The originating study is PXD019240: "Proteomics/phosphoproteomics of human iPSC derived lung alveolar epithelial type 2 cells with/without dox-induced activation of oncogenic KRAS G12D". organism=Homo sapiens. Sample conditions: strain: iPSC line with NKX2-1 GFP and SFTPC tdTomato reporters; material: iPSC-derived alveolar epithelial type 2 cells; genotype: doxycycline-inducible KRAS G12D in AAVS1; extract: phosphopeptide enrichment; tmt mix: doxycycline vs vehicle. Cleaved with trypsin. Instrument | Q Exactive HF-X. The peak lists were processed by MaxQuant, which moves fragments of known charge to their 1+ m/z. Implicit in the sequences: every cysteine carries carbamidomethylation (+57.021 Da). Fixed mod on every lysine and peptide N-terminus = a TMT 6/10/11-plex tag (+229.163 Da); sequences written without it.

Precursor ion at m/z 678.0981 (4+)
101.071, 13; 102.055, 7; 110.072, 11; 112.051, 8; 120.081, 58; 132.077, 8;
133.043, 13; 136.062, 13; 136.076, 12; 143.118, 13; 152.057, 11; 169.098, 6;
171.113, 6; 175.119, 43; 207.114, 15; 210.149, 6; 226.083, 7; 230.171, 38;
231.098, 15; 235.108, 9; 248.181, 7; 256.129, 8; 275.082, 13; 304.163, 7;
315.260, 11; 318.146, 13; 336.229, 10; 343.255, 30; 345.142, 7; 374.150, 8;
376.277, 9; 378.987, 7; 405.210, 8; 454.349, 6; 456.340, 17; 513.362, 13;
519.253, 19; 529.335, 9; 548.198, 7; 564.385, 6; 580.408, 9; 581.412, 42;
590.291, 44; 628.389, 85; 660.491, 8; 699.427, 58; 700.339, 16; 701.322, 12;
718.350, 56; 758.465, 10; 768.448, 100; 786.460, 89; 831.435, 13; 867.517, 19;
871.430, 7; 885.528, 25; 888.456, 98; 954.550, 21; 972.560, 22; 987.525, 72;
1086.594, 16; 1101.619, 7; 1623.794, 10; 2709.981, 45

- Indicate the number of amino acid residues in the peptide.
  23 residues long.

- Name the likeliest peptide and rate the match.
  LLGDASVSFTENCVVGIQANTER
Match confidence: 99%
Not ruled out: none

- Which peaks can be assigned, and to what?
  [(101.071, "imm. Q"), (102.055, "imm. E"), (120.081, "imm. F"), (133.043, "imm. C(cam)"), (143.118, "LG-CO internal"), (171.113, "LG internal"), (175.119, "y1"), (207.114, "SF-CO internal"), (230.171, "cleaved tag"), (231.098, "TE internal"), (235.108, "SF internal"), (275.082, "NC internal"), (304.163, "y2"), (315.260, "a1"), (343.255, "b1"), (345.142, "TEN internal"), (374.150, "NCV internal"), (405.210, "y3"), (456.340, "b2"), (513.362, "b3"), (519.253, "y4"), (590.291, "y5"), (628.389, "b4"), (699.427, "b5"), (700.339, "y6-H2O"), (701.322, "y6-NH3"), (718.350, "y6"), (758.465, "a6"), (768.448, "b6-H2O"), (786.460, "b6"), (831.435, "y7"), (867.517, "b7-H2O"), (871.430, "y8-NH3"), (885.528, "b7"), (888.456, "y8"), (954.550, "b8-H2O"), (972.560, "b8"), (987.525, "y9"), (1086.594, "y10"), (1101.619, "b9-H2O"), (1623.794, "b13")]

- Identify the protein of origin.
  Fumarate hydratase, mitochondrial (FH, P07954), residues 422 to 444.

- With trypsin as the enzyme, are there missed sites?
  Count: 0.

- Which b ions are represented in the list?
  b1, b2, b3, b4, b5, b6, b7, b8 and b13.

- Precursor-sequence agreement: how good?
  The computed m/z is 678.0983; the error is therefore -0.3 ppm.